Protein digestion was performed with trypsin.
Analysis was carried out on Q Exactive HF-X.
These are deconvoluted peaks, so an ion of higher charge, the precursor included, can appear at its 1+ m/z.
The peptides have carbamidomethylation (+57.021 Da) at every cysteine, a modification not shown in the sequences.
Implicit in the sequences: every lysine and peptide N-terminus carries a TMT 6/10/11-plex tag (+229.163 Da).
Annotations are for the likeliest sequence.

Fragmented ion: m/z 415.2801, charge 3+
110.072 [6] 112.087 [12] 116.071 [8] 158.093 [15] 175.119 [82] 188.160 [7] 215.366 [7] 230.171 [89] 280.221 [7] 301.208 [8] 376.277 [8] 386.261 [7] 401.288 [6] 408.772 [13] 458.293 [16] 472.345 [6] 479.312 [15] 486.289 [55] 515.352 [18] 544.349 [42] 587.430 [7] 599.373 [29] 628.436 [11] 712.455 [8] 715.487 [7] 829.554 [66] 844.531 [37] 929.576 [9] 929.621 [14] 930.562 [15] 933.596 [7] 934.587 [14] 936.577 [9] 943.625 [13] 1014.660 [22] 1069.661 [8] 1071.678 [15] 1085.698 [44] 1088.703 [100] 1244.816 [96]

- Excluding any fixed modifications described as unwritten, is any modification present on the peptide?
  No, there is none to report.

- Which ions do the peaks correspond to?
  y1: 175.119
y6: 943.625
b1: 301.208
b3: 486.289
b4: 599.373
b5: 712.455
y1-17: 158.093
y2-17: 515.352
y3-17: 628.436
a3: 458.293
immonium R-17: 112.087
cleaved tag: 230.171

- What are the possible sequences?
  ANALIKR
Reliability: 0.85
Runners-up: AGQIIRK [0.10]
More than one peptide fits the precursor and some of the fragments.

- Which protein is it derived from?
  Mitochondrial import receptor subunit TOM70 (TOMM70, O94826), residues 367 to 373.